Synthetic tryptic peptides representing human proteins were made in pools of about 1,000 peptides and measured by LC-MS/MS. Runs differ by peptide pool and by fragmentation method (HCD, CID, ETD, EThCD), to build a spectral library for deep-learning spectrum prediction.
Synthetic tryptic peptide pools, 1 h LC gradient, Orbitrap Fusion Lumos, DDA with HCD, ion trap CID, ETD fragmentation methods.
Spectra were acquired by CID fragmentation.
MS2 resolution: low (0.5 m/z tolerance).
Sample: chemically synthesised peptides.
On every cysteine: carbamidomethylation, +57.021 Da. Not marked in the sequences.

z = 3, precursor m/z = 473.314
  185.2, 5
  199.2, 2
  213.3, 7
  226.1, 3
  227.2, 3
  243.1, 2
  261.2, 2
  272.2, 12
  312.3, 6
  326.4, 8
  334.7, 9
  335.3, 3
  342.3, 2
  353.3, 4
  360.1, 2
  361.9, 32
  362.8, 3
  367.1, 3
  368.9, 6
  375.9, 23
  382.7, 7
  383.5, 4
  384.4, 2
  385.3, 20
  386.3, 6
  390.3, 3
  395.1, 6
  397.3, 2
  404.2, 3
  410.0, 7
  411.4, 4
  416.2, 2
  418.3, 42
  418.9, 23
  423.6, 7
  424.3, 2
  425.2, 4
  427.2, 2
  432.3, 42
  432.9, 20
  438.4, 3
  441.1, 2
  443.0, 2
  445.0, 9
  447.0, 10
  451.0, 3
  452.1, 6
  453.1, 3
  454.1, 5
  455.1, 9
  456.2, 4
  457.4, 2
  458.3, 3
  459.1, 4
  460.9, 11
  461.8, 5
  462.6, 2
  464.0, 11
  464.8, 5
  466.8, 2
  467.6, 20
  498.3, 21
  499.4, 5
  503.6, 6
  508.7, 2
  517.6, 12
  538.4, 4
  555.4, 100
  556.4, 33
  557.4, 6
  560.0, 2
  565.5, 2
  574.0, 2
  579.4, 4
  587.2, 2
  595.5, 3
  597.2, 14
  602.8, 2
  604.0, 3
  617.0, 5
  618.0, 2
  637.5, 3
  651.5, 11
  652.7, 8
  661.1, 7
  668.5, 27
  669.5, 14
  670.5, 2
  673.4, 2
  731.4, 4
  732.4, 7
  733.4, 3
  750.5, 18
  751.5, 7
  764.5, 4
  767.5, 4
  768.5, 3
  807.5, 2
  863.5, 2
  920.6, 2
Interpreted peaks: 272.2 [y(2)+ +PR]; 385.3 [y(3)+ +L]; 498.3 [y(4)+ +L]; 555.4 [y(5)+ +G]; 668.5 [y(6)+ +L]; 334.7 [y(6)++]; 767.5 [y(7)+ +V]; 597.2 [y(11)++]; 226.1 [b(2)+ +PQ]; 425.2 [b(4)+ +AK]; 651.5 [b(6)+ +II]; 326.4 [b(6)++]; 750.5 [b(7)+ +V]; 375.9 [b(7)++]; 432.3 [b(8)++ +L]; 920.6 [b(9)+ +G]; 460.9 [b(9)++]; 517.6 [b(10)++ +L]; 467.6 [precursor-H2O+++]; 386.3 [y(3)+ isotope]; 499.4 [y(4)+ isotope]; 556.4 [y(5)+ isotope]; 669.5 [y(6)+ isotope]; 751.5 [b(7)+ isotope]; 768.5 [y(7)+ isotope]
Leading candidate: PQAKIIVLGLLPR (prob. 0.99)
Modified residues: none
Molecular formula: C67H120N18O15
Matched intensity: 52%
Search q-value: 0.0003
Peptide ends: one end was not made by the enzyme